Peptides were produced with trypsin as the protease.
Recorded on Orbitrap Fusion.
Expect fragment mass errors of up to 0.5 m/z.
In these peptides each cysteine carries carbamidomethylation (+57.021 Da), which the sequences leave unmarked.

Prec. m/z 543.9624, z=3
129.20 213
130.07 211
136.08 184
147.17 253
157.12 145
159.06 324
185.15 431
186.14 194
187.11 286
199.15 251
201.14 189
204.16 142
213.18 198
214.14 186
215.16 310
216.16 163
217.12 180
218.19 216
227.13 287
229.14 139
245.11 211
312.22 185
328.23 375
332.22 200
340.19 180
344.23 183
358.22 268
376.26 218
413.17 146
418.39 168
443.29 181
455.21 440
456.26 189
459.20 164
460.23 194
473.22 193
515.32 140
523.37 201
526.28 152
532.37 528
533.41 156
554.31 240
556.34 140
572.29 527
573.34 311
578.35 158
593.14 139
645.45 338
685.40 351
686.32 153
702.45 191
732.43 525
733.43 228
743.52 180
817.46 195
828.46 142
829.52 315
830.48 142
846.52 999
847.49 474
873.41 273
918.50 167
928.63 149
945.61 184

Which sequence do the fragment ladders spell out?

Charge 3+ and m/z 543.9624 put the neutral mass of the precursor at 1628.865 Da.

y series | from C-terminus | start H2O + H+ (19.018):
y1 147.17: +128.15 = K/Q
y2 218.19: +71.02 = A
y4 418.39: +200.20 = a gap that fits A + E, or L/I + S, or T + V (order open)
y5 532.37: +113.98 = N
y6 645.45: +113.08 = L/I
y7 732.43: +86.98 = S
y8 846.52: +114.09 = N
y9 945.61: +99.09 = V
MH+ - last y ion: 684.26 = an unread stretch

b series, N-terminal end first, starting from the mass of a proton (1.007):
b2 245.11: +244.10 = a gap that fits D + E, or F + P, or L/I + M, or M(+15.99) + P (order open)
b3 358.22: +113.11 = L/I
b4 473.22: +115.00 = D
b5 572.29: +99.07 = V
b6 685.40: +113.11 = L/I

Together the steps give (244.10 Da)LDVLVNSLN(200.20 Da)A(K/Q), with each open stretch written as its mass. L stands for leucine or isoleucine, which have the same mass.

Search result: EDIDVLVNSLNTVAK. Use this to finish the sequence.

ED weighs 244.070, for the gap of 244.10.
TV weighs 200.116, for the gap of 200.20.
Peptide mass: 1628.862 Da (calculated).

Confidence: confident, 99%
Matched peaks: y1 = 147.17, y2 = 218.19, y4 = 418.39, y5 = 532.37, y6 = 645.45, y7 = 732.43, y8 = 846.52, y9 = 945.61, b2 = 245.11, b3 = 358.22, b4 = 473.22, b5 = 572.29, b6 = 685.40, y1-H2O = 129.20, y2-NH3 = 201.14, y5-NH3 = 515.32, b2-H2O = 227.13, b3-H2O = 340.19, b4-H2O = 455.21, b5-H2O = 554.31, a2 = 217.12, y5 isotope = 533.41, b6 isotope = 686.32, y7 isotope = 733.43, y8 isotope = 847.49